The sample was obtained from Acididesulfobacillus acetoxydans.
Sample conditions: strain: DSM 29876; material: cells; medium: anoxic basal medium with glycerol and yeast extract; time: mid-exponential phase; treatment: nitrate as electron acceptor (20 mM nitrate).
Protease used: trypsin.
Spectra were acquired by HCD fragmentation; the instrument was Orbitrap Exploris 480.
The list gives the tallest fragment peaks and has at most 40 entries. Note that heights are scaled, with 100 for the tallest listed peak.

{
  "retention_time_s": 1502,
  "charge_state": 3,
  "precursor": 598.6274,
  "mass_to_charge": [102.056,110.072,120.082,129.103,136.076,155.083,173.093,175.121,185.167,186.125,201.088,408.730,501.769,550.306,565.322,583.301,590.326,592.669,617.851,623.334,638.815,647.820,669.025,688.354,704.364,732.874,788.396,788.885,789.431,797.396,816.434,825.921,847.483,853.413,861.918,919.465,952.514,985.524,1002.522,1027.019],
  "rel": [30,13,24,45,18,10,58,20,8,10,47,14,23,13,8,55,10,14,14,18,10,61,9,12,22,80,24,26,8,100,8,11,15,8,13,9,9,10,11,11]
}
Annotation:
* 175.121 = y1
* 816.434 = y8
* 408.730 = y8^2+
* 1002.522 = y9
* 501.769 = y9^2+
* 583.301 = y10^2+
* 647.820 = y11^2+
* 704.364 = y12^2+
* 732.874 = y13^2+
* 797.396 = y14^2+
* 861.918 = y15^2+
* 201.088 = b2
* 638.815 = y11-H2O^2+
* 788.396 = y14-H2O^2+
* 788.885 = y14-NH3^2+
* 853.413 = y15-NH3^2+
* 173.093 = a2
* 102.056 = imm. E
* 136.076 = imm. Y
Hits:
- AEEGLEYWGGNLSGRR (almost certain)
Modifications: none; Calculated mass: 1792.8493 Da; Matched intensity: 69%; Bonds covered: 9 of 15; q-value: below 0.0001; Protein: Carbamoyl phosphate synthase small chain (carA, A0A8S0Y056); Observed mass: 1792.860 Da